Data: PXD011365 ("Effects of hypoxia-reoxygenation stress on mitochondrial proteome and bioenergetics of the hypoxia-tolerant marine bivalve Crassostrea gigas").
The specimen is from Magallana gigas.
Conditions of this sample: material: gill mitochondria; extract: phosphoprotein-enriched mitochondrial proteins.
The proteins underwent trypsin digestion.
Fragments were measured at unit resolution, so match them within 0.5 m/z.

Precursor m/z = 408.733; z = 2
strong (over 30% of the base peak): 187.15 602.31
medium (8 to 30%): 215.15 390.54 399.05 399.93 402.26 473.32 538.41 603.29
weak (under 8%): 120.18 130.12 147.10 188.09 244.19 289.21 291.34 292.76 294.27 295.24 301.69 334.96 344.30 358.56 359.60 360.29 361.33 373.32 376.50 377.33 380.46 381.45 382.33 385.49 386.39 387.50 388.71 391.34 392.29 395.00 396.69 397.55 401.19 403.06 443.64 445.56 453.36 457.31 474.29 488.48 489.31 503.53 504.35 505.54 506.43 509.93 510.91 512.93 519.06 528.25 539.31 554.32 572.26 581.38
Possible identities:
1. TIELANR (near certain)
PTMs: none | Explained intensity: 62% | Bond coverage: 4 of 6 | Observed mass: 815.451 Da
Fragment ions: 187.15: a2; 215.15: b2; 289.21: y2; 344.30: b3; 360.29: y3; 361.33: y3 13C; 399.93: precursor-H2O^2+; 457.31: b4; 473.32: y4; 474.29: y4 13C; 602.31: y5; 603.29: y5 13C